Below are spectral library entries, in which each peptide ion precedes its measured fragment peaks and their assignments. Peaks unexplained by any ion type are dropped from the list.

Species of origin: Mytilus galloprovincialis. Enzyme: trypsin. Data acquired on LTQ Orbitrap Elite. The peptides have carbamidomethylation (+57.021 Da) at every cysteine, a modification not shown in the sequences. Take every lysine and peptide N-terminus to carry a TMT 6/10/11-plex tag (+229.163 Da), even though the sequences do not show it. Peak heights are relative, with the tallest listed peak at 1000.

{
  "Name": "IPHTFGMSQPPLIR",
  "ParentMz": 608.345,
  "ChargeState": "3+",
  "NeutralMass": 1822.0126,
  "peakList": [[101.071, 75, "imm Q"], [110.071, 585, "imm H"], [120.081, 282, "imm F"], [175.119, 284, "y1"], [183.149, 99, "internal PL-CO"], [211.143, 83, "internal PL"], [216.097, 77, "internal SQ"], [221.128, 112, "internal TF-CO"], [230.170, 619, "cleaved tag"], [235.118, 106, "internal PH"], [249.123, 66, "internal TF"], [271.176, 69, "y2-NH3"], [308.197, 71, "internal PPL"], [315.259, 243, "a1"], [343.254, 1000, "b1"], [440.306, 241, "b2"], [481.313, 58, "y4-NH3"], [498.338, 271, "y4"], [577.364, 173, "b3"], [578.365, 330, "y5-NH3"], [595.393, 772, "y5"], [706.420, 58, "y6-NH3"], [723.450, 61, "y6"], [810.484, 277, "y7"], [941.518, 142, "y8"], [998.545, 554, "y9"], [1145.604, 267, "y10"], [1246.649, 100, "y11"]]
}
ID confidence: secure

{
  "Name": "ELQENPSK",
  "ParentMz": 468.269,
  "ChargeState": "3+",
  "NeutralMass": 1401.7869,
  "peakList": [[101.071, 141, "imm Q"], [102.055, 253, "imm E"], [230.170, 638, "cleaved tag"], [331.218, 76, "a1"], [359.213, 661, "b1"], [376.276, 436, "y1"], [444.302, 249, "a2"], [463.309, 491, "y2"], [472.296, 1000, "b2"], [542.353, 116, "y3-H2O"], [560.361, 740, "y3"], [572.360, 210, "a3"], [600.354, 690, "b3"], [701.402, 156, "a4"], [729.395, 396, "b4"], [843.437, 234, "b5"]]
}
ID confidence: secure

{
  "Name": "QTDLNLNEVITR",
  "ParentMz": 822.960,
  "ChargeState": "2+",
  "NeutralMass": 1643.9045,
  "peakList": [[175.119, 420, "y1"], [230.170, 756, "cleaved tag"], [330.232, 390, "a1"], [488.316, 319, "y4"], [574.302, 748, "b3"], [687.387, 477, "b4"], [731.402, 476, "y6"], [801.427, 839, "b5"], [844.488, 334, "y7"], [1028.554, 465, "b7"], [1071.609, 986, "y9"], [1157.596, 502, "b8"], [1287.693, 1000, "y11"]]
}
ID confidence: secure

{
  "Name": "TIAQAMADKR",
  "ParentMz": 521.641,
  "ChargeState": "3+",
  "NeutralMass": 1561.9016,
  "peakList": [[101.071, 175, "imm Q"], [104.052, 171, "imm M"], [158.092, 103, "y1-NH3"], [175.119, 400, "y1"], [230.170, 1000, "cleaved tag"], [303.223, 113, "a1"], [331.218, 323, "b1"], [444.302, 543, "b2"], [515.340, 863, "b3"], [532.375, 452, "y2"], [615.400, 132, "a4"], [616.857, 99, "y9++"], [630.375, 159, "y3-NH3"], [643.396, 596, "b4"], [701.414, 192, "y4-NH3"], [714.434, 532, "b5"], [832.455, 185, "y5-NH3"], [845.471, 154, "b6"], [849.483, 190, "y5"], [903.490, 120, "y6-NH3"], [920.511, 267, "y6"], [1031.540, 714, "b8"], [1102.580, 185, "y8-NH3"], [1119.602, 339, "y8"]]
}
ID confidence: secure